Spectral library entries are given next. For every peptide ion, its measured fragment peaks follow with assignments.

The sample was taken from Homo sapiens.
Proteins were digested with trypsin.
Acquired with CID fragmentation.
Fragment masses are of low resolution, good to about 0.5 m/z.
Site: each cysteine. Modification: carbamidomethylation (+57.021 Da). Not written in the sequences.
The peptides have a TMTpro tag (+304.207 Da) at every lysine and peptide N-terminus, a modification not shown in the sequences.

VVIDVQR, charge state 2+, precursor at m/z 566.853
175.2	7	y1
286.2	3	y2-NH3
305.2	3	?
321.2	14	?
376.3	7	a1
402.3	91	y3
403.3	10	y3 isotope
404.3	14	b1
448.2	3	?
451.4	15	?
452.3	3	?
476.7	5	?
499.6	3	?
500.0	3	?
503.3	11	b2
517.2	3	y4
539.8	3	?
544.0	6	?
544.4	4	?
545.8	3	?
546.3	7	?
546.9	3	?
549.2	5	?
549.8	3	?
550.3	3	?
550.8	5	?
552.1	3	?
555.0	6	?
557.8	11	prec-H2O 2+
558.3	16	?
558.7	3	?
560.5	5	?
561.0	3	?
588.5	3	a3
615.8	6	?
616.5	11	b3
624.3	3	?
624.7	4	?
630.4	5	y5
654.5	4	?
656.4	5	?
694.4	3	?
701.4	3	?
725.0	5	?
729.5	18	y6
730.4	6	y6 isotope
731.5	100	b4
732.5	14	b4 isotope
781.4	3	?
830.5	10	b5
838.4	5	?
842.5	3	?
903.6	6	?
958.6	12	b6
959.5	3	b6 isotope
971.6	15	?
972.5	26	?
973.5	14	?
974.5	7	?
975.5	18	?
976.5	24	?
977.6	29	?
978.6	24	?
979.6	4	?
Est. probability: 0.99

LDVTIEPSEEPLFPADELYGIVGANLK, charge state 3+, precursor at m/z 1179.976
451.3	28	y1
564.4	13	y2
632.4	8	b3
678.5	25	y3
679.4	8	y3 isotope
733.5	10	b4
749.5	21	y4
789.5	8	y5-NH3
806.6	82	y5
807.5	34	y5 isotope
828.6	9	b5-H2O
846.6	44	b5
847.6	20	b5 isotope
882.5	8	?
883.0	9	y14 2+
883.5	8	?
888.6	9	?
905.6	59	y6
906.6	26	y6 isotope
956.6	9	?
958.6	13	?
975.6	100	b6
976.0	7	?
976.6	47	?
977.6	7	?
1018.6	9	y7
1061.1	17	?
1061.6	20	y17 2+
1062.1	9	?
1075.7	30	y8
1076.7	16	y8 isotope
1238.8	12	y9
1239.8	8	y9 isotope
1261.1	7	b20 2+
1282.2	11	y21 2+
1282.7	27	?
1283.2	12	?
1288.7	14	b9
1289.7	10	b9 isotope
1315.7	9	?
1317.7	14	b21 2+
1318.2	10	?
1347.2	11	y22 2+
1367.2	11	b22 2+
1367.7	7	?
1417.8	55	b10
1418.7	38	b10 isotope
1419.7	11	?
1544.2	12	?
1544.8	63	b26 2+
1545.4	66	?
1627.9	14	b12
1628.9	12	b12 isotope
1658.8	8	?
1659.7	8	?
1757.9	13	?
1758.8	14	?
1764.0	18	y14
1764.9	20	y14 isotope
1774.9	54	b13
1775.9	53	b13 isotope
1776.9	20	?
1886.8	8	?
1887.9	9	?
Est. probability: 0.99

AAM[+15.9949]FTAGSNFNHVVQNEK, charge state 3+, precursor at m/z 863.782
418.3	3	?
451.3	7	y1
579.3	3	y7 2+
580.4	5	y2
694.4	11	y3
753.3	8	?
753.8	5	?
762.8	4	?
771.3	5	?
785.3	15	b12 2+
785.8	12	?
789.9	4	?
790.4	3	?
802.9	5	?
803.3	4	?
804.4	4	y4-H2O
805.5	6	?
822.5	17	y4
823.5	7	y4 isotope
826.4	4	?
831.0	3	?
831.4	3	?
832.3	4	?
833.6	3	?
834.8	21	b13 2+
835.4	14	?
836.6	23	?
837.1	16	?
839.0	3	y12 2+
839.5	3	?
842.0	4	?
842.4	100	b5
842.8	65	?
843.5	8	?
843.9	4	?
845.4	6	?
846.4	4	?
849.4	5	?
851.6	4	?
852.3	12	?
852.9	7	?
854.7	4	?
855.1	5	?
884.4	9	b14 2+
884.9	6	?
913.5	3	b6
921.5	29	y5
922.5	9	y5 isotope
948.5	6	b15 2+
1005.4	4	b16 2+
1020.6	8	y6
1070.0	5	b17 2+
1070.5	6	?
1107.5	3	y17 2+
1185.2	3	?
1185.6	4	?
1186.0	5	?
1215.5	3	?
1216.6	5	?
1217.0	8	?
1217.5	8	?
1218.1	9	?
1218.6	4	?
1432.7	5	b11
Est. probability: 0.99